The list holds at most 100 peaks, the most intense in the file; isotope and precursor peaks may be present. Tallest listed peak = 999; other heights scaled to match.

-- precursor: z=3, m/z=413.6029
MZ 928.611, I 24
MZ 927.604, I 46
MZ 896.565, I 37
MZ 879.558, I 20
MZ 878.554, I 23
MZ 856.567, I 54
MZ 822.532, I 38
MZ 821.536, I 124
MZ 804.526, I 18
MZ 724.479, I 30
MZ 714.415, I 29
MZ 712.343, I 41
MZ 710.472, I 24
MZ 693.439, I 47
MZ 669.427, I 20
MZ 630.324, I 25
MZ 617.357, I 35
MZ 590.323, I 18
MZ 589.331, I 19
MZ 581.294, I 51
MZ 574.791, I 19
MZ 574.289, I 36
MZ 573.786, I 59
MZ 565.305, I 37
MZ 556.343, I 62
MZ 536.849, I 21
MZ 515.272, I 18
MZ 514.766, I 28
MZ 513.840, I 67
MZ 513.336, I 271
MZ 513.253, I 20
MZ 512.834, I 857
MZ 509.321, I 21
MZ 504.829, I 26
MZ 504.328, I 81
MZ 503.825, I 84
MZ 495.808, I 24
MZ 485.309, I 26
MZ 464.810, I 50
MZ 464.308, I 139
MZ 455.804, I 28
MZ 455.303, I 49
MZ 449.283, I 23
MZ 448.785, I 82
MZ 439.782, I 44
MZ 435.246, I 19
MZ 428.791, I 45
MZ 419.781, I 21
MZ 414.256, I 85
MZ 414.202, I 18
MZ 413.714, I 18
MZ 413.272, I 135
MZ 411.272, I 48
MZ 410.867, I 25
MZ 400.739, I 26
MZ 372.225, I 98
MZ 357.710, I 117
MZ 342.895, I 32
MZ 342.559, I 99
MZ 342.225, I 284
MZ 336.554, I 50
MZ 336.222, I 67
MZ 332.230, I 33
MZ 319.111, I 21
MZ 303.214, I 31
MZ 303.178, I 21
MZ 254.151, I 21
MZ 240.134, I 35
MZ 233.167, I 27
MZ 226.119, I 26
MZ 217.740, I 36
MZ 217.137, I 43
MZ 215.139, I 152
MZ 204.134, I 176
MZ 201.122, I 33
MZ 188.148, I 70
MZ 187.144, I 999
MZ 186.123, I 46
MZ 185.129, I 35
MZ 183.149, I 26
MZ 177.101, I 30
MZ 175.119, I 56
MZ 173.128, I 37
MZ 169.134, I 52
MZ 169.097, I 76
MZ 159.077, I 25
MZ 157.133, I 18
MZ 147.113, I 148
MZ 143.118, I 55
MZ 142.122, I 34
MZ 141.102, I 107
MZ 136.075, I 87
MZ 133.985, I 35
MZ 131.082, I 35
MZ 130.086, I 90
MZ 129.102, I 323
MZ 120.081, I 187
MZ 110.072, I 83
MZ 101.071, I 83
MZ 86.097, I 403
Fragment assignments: y1 +K (147.113) | y2 +G (204.134) | y3 +K (332.230) | y8 (856.567) | y8^2+ (428.791) | y9 +A (927.604) | y9^2+ (464.308) | y10^2+ +P (512.834) | y10^3+ (342.225) | b2 +TL (215.139) | y1-H2O (129.102) | y1-NH3 (130.086) | y2-H2O (186.123) | a2 (187.144) | int(PA-CO) (141.102) | int(AL-CO) (157.133) | int(PA) (169.097) | int(AL) (185.129) | int(PAA) (240.134) | int(PAALR) (509.321) | immonium L/I (86.097) | a2 13C (188.148) | y10^3+ 13C (342.559) | y10^3+ 13C2 (342.895) | y9^2+ 13C (464.810) | y10^2+ 13C (513.336) | y10^2+ 13C2 (513.840) | y9 13C (928.611)
Sequence: TLPAALRALKGK
Estimated probability: 0.99
Elemental formula: C56H103N17O14
Calculated monoisotopic mass: 1237.7870 Da
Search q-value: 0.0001
Source protein: Myotubularin-related protein 13 (Sbf2, E9PXF8)
Protein positions: 571-582
Measured neutral mass: 1237.787 Da
Residues the ladder does not order: T1-L2, A5-L9

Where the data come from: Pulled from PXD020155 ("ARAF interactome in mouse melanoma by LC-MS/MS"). The analysed material came from Mus musculus. Sample details: strain: NRAS-mutated mouse melanoma cells; material: cultured melanoma cells; medium: HAM F-12 with 10% fetal bovine serum; extract: anti-ARAF immunoprecipitation, on-bead tryptic digest. Digestion enzyme: trypsin. The instrument in this experiment was Q Exactive HF-X; ions were fragmented by HCD.